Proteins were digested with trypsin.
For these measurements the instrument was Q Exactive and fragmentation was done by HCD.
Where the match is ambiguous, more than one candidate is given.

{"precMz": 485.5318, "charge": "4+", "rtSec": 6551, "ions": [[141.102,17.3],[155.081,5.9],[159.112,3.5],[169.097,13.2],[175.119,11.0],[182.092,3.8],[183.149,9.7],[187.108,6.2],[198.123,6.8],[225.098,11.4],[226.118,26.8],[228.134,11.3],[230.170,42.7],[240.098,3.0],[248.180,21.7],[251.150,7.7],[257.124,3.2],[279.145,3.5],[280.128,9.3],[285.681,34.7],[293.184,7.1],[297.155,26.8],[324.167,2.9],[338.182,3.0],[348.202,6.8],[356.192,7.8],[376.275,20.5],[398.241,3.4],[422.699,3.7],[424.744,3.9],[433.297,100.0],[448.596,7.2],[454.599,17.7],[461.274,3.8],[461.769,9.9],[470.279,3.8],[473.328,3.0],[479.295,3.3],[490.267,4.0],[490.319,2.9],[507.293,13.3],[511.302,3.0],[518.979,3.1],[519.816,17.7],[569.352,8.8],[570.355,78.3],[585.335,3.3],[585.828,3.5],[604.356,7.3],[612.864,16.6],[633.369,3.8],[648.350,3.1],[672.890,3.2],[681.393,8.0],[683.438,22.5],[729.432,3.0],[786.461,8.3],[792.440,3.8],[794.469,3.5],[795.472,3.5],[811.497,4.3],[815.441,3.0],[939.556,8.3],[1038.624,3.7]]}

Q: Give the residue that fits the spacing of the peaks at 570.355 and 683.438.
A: Spacing 113.083 -> leucine or isoleucine (L/I), residue mass 113.084.

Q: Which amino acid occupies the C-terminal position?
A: K (lysine).

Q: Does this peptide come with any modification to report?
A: Yes, it is modified: a TMT 6/10/11-plex tag on K16.

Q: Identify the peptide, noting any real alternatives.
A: APQAPLHSVVQQLHGK(+229.16) - 99%

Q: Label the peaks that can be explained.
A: y2+ (433.30), y3+ (570.36), cleaved tag (230.17), y3++ (285.68), b3+ (297.16), internal PQ (226.12), y4+ (683.44), y1+ (376.28), y10+++ (454.60), y7++ (519.82), a2+ (141.10), y9++ (612.86), internal PQAPL (507.29), b2+ (169.10), internal HS (225.10), internal VQ (228.13), y6-NH3++ (461.77), b3-NH3+ (280.13), y8++ (569.35), y12++ (786.46), y6+ (939.56), y10++ (681.39), internal VQQ (356.19), internal LH (251.15), y9-NH3++ (604.36), internal PLH (348.20), internal PQ-CO (198.12), internal SV (187.11), y5+ (811.50), y6++ (470.28), internal PLHSVV (633.37), y7+ (1038.62), internal SV-CO (159.11), b3-H2O+ (279.15), y5-NH3+ isotope (795.47), y5-NH3+ (794.47), internal QQ (257.12), y7-NH3++ (511.30), internal LHS (338.18), internal HSV (324.17)